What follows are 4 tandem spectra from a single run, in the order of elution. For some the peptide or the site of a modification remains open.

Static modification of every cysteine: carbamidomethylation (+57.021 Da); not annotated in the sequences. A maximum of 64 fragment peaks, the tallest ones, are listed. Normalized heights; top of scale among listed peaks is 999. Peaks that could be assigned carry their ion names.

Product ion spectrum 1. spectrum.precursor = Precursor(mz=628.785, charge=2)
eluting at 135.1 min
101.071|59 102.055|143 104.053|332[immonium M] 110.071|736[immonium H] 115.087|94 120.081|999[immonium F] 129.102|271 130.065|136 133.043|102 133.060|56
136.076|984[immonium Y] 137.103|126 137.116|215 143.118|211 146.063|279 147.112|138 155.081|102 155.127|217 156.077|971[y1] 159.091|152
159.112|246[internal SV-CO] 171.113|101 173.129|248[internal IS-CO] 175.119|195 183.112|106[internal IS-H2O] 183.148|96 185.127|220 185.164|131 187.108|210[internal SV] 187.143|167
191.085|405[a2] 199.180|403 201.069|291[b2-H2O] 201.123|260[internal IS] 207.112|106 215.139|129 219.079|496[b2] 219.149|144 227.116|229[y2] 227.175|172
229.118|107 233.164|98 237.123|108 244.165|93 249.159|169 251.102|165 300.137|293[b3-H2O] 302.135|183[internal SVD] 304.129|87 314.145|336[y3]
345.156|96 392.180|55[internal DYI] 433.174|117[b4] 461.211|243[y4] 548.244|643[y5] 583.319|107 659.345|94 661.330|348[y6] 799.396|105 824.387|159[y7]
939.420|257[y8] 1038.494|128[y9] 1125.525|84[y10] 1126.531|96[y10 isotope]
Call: MSVDYISFSAH (0.99)
Modified residues: none
Protein match: Cleavage and polyadenylation specificity factor subunit 3 (CPSF3, Q9UKF6)
Location: 386-396

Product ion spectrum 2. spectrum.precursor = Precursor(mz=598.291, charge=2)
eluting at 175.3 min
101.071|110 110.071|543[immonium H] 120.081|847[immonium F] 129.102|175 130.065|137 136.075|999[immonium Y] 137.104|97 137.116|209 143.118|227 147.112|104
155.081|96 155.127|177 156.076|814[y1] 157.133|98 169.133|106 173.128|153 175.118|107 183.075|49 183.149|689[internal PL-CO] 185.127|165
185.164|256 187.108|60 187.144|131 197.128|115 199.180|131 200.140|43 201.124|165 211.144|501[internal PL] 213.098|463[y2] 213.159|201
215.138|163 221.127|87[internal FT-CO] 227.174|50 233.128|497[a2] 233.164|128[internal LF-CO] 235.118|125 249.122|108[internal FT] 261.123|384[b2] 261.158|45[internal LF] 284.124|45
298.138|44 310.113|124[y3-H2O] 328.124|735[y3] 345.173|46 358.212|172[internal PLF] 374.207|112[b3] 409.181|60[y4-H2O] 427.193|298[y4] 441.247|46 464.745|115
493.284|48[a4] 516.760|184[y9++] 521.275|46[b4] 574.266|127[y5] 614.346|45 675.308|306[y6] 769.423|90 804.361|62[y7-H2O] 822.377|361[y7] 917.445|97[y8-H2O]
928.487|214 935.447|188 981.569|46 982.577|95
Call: YPLFTFVN[+0.9840]GH (0.99)
Modified residues: deamidation on N8
Protein match: Cysteine protease ATG4C (ATG4C, Q96DT6)
Location: 413-422

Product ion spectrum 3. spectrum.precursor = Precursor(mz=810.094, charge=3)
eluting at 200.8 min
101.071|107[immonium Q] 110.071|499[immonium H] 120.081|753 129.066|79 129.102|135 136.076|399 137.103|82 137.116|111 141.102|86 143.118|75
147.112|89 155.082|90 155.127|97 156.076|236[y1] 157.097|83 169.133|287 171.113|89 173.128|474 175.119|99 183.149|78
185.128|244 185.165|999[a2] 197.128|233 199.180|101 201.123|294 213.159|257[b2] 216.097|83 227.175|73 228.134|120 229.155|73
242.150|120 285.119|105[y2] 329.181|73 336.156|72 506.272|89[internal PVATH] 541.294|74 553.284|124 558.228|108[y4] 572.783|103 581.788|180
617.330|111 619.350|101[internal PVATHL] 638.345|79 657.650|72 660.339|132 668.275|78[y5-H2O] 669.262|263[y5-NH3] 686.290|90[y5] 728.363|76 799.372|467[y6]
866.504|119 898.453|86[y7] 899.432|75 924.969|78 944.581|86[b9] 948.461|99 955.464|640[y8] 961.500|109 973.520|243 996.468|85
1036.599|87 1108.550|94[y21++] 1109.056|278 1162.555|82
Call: VIPVATHLLNN[+0.9840]GSGVGVLQCLEH (0.80); or VIPVATHLLN[+0.9840]NGSGVGVLQCLEH (0.10)
Same sequence; the site is what is uncertain.
Protein match: KAT8 regulatory NSL complex subunit 3 (KANSL3, Q9P2N6)
Location: 305-327

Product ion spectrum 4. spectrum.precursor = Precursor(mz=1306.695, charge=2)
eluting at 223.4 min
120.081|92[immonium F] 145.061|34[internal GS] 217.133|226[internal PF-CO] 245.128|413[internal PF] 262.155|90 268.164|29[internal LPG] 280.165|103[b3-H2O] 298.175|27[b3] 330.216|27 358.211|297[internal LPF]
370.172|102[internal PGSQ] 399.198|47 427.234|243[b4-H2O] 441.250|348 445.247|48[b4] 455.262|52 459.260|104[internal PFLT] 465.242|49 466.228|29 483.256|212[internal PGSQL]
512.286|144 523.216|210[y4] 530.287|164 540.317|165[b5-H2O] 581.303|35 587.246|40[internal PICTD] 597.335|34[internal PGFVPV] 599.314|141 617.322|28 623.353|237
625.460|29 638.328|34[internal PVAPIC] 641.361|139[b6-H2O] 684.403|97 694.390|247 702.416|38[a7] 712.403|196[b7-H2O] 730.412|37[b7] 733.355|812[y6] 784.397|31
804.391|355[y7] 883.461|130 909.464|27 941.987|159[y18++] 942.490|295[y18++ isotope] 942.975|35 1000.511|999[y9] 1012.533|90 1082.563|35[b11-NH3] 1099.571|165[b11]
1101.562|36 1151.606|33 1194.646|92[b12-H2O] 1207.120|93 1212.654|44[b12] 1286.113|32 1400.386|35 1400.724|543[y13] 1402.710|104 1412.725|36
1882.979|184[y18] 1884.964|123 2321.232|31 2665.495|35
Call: SLPFLTAPGSQLPGFVPVAPICTDK (0.90)
Modified residues: only the fixed ones
Protein match: Putative protein-lysine deacylase ABHD14B (ABHD14B, Q96IU4)
Location: 117-141

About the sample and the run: Sample species: Homo sapiens. Sample conditions: material: formalin-fixed paraffin-embedded tumor tissue; clinical group: diffuse large B-cell lymphoma; mixed: patient tumor and super-SILAC cell line standard; extract: tryptic peptides, strong anion exchange fractionation. Method used for fragmentation: HCD.